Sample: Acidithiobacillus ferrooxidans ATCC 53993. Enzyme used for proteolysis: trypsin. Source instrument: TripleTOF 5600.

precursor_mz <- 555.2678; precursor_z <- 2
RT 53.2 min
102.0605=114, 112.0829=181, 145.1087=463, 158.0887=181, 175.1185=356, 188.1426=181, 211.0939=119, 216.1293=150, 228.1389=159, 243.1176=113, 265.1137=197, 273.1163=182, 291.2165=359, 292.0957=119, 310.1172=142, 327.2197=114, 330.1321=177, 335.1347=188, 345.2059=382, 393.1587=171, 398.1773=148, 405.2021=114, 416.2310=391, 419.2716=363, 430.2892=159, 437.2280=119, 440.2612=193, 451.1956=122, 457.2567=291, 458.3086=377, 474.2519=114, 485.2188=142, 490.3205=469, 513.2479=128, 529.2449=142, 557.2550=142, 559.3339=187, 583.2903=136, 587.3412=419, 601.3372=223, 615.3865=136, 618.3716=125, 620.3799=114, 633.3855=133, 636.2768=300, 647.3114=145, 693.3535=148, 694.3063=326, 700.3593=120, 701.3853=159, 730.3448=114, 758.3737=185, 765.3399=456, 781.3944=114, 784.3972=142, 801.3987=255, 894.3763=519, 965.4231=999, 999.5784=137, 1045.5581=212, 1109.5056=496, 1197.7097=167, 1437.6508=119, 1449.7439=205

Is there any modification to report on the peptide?
Yes. Reportable: an iTRAQ 4-plex tag on the N-terminus and methylthio (MMTS) blocking on C4.

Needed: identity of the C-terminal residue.
It is arginine (R).

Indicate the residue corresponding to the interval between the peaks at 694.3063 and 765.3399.
Gap 71.0336: alanine (A), residue mass 71.0371.

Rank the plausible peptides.
[+144.1021]-AEAC[+45.9877]AIADR
How sure: good, 95%
Alternatives: none

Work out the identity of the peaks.
y(1) = 175.12; y(6) = 694.31; y(7) = 765.34; y(8) = 894.38; b(3) = 416.23; y(2)-NH3 = 273.12; cleaved tag = 145.11